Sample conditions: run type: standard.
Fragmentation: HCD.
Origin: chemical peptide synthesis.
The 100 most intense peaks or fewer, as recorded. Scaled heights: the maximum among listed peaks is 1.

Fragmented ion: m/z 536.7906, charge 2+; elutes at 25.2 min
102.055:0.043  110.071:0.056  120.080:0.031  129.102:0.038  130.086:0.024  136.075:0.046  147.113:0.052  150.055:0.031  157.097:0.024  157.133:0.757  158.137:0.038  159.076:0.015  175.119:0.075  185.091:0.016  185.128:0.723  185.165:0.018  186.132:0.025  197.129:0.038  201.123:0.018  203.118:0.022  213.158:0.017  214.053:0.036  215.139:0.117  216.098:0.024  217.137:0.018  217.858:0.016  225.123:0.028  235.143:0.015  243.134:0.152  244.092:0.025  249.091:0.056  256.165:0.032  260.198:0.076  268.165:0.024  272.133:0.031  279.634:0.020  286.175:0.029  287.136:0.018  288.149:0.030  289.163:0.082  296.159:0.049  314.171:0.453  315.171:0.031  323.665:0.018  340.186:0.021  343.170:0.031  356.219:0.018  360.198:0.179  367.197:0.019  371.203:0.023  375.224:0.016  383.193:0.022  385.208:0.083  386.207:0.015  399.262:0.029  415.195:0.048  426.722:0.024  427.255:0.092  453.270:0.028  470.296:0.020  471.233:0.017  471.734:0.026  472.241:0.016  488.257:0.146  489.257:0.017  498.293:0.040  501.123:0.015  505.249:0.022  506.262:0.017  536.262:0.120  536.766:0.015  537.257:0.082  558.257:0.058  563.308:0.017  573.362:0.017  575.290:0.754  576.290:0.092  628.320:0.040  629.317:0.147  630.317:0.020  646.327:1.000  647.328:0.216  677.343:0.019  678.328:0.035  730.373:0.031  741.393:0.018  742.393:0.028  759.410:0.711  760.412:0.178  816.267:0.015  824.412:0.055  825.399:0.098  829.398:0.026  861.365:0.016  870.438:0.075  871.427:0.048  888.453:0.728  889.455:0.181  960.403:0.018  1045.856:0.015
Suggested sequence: ALELASQANR
Match probability: 99%
Mods: none; Monoisotopic mass: 1071.5673 Da; Precursor mass error: -0.6 ppm; Explained intensity: 80%; Cleavages seen: 8 of 9; Order taken from the database: A1-L2
Peak annotations:
646.327  y6
157.133  a2
575.290  y5
888.453  y8
185.128  b2
759.410  y7
314.171  b3
647.328  y6 iso1
889.455  y8 iso1
360.198  y3
760.412  y7 iso1
243.134  int(LE)
488.257  y4
215.139  int(LE-CO)
427.255  b4
576.290  y5 iso1
289.163  y2
870.438  y8-H2O
175.119  y1
558.257  y5-NH3
296.159  b3-H2O
871.427  y8-NH3
102.055  E immonium
498.293  b5
628.320  y6-H2O
158.137  a2 iso1
343.170  y3-NH3
272.133  y2-NH3
315.171  b3 iso1
288.149  y5++
399.262  a4
286.175  a3
225.123  int(LE-H2O)
186.132  b2 iso1
216.098  int(SQ)
371.203  y7-H2O++
470.296  a5
279.634  y5-NH3++
356.219  int(LEL)
287.136  int(ASQ)
323.665  y6++
741.393  y7-H2O
489.257  y4 iso1
471.233  y4-NH3
159.076  int(AS)